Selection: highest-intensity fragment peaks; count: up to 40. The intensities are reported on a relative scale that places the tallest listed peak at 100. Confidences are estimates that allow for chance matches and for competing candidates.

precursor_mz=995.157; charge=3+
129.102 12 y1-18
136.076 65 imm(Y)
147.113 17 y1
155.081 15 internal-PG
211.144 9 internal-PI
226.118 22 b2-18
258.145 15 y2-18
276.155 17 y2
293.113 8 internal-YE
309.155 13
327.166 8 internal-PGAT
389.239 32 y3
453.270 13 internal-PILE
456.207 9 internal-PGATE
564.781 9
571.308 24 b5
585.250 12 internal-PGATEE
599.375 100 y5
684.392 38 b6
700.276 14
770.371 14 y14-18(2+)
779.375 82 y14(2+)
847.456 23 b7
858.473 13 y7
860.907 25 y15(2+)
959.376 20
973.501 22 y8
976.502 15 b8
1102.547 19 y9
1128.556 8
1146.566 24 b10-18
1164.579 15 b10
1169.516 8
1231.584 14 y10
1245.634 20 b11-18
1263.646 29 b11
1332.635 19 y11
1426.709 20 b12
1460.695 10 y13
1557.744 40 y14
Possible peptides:
  KDDIVIYESTVYPGATEEDC(cam)VPILEK | 99%
Modifications: carbamidomethylation on C20
Monoisotopic mass: 2982.4420 Da
Bond coverage: 17 of 25
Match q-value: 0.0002
Neutral mass: 2982.449 Da

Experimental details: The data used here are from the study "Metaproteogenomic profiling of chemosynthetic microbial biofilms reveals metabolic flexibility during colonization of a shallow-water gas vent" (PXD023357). Sample details: organism: microbial mat metagenome (Epsilon- and Gammaproteobacteria); material: filamentous microbial biofilm; setting: shallow-water marine gas vent, about 3 m depth; extract: total protein, Laemmli buffer and urea, in-gel trypsin digest; method: label-free nanoLC-MS/MS, C18, Q Exactive HF, data-dependent acquisition. Protein cleavage by trypsin.